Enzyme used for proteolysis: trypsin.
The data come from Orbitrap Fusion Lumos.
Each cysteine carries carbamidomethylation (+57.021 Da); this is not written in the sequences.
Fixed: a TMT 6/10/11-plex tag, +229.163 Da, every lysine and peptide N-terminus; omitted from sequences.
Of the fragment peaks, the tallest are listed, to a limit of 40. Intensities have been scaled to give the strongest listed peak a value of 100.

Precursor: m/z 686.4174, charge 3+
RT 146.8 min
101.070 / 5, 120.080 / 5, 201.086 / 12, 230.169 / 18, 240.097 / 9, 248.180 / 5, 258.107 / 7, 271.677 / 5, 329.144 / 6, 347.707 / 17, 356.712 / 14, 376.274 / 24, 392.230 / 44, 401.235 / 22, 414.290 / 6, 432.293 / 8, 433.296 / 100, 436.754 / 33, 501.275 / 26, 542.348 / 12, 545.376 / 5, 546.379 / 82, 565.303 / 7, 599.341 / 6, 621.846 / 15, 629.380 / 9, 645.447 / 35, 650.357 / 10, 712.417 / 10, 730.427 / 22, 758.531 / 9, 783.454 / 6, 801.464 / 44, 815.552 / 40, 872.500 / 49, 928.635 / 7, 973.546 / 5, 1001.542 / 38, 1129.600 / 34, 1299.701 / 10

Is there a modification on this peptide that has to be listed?
Modifications to report: none.

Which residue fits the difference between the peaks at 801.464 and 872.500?
The gap equals 71.036 and corresponds to alanine (A), which has a residue mass of 71.037.

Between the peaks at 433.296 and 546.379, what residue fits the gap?
They sit 113.083 apart, and that matches leucine or isoleucine (L/I) (residue mass 113.084).

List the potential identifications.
{"ALQSTAAEQIGLVLGK": "confident"}

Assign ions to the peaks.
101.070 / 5 immonium Q, 120.080 / 5 none, 201.086 / 12 int AE, 230.169 / 18 cleaved tag, 240.097 / 9 int EQ-H2O, 248.180 / 5 none, 258.107 / 7 int EQ, 271.677 / 5 none, 329.144 / 6 int AEQ, 347.707 / 17 none, 356.712 / 14 none, 376.274 / 24 y1, 392.230 / 44 none, 401.235 / 22 none, 414.290 / 6 b2, 432.293 / 8 none, 433.296 / 100 y2, 436.754 / 33 none, 501.275 / 26 none, 542.348 / 12 b3, 545.376 / 5 none, 546.379 / 82 y3, 565.303 / 7 none, 599.341 / 6 none, 621.846 / 15 none, 629.380 / 9 b4, 645.447 / 35 y4, 650.357 / 10 none, 712.417 / 10 b5-H2O, 730.427 / 22 b5, 758.531 / 9 y5, 783.454 / 6 b6-H2O, 801.464 / 44 b6, 815.552 / 40 y6, 872.500 / 49 b7, 928.635 / 7 y7, 973.546 / 5 a8, 1001.542 / 38 b8, 1129.600 / 34 b9, 1299.701 / 10 b11

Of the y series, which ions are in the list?
y1, y2, y3, y4, y5, y6 and y7.